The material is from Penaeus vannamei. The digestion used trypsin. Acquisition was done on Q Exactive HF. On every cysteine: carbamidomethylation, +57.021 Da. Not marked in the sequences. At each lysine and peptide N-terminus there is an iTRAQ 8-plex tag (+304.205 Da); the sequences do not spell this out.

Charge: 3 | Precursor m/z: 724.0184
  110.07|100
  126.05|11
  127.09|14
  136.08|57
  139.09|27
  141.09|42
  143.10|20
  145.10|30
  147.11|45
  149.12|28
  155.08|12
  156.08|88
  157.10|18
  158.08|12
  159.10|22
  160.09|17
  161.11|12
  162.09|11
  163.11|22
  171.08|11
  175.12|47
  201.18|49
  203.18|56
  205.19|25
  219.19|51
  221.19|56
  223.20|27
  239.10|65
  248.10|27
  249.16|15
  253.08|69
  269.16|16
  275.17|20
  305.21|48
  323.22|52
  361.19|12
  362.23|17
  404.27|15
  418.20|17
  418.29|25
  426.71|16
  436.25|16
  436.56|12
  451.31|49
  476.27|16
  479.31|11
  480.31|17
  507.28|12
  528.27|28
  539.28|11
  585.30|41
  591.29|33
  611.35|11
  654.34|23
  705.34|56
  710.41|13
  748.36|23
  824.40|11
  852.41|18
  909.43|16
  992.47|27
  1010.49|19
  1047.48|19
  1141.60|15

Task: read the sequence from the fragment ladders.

Precursor (3+) at m/z 724.0184: neutral mass 2169.033 Da.

y series | from C-terminus | start H2O + H+ (19.018):
y1 156.08: +137.06 = H
y2 269.16: +113.08 = L/I
y 585.30: +316.14 = a gap that may be C(+57.02) + R (this step gives no order)
y 748.36: +163.06 = Y
y 1047.48: +299.12 = an unread stretch
How far from the last y ion to MH+? 1122.56 = an unread stretch

Beginning at a proton (1.007), read the b ions from the N-terminus:
b1 362.23: +361.22 = G with the terminal +304.21
b2 476.27: +114.04 = N
b3 591.29: +115.02 = D
b4 705.34: +114.05 = N
b5 852.41: +147.07 = F
b6 909.43: +57.02 = G
b7 1010.49: +101.06 = T

Given the precursor mass, the b ion at 1010.49 and the y ion at 1047.48 break bonds that are 113.08 apart: L/I

Sequence with mass gaps: GNDNFGTL<299.12>Y<316.14>LH. L = Leu or Ile.

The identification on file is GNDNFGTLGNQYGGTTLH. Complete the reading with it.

The gap of 299.12 is GNQ, calculated 299.123.
The gap of 316.14 is GGTT, calculated 316.138.
Its calculated mass is 2169.039 Da, and the precursor gives 2169.033.

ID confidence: 99%
Fragment ions: 110.07 H immonium; 136.08 Y immonium; 156.08 y1; 269.16 y2; 362.23 b1; 476.27 b2; 585.30 y6; 591.29 b3; 705.34 b4; 748.36 y7; 852.41 b5; 909.43 b6; 992.47 b7-H2O; 1010.49 b7; 1047.48 y10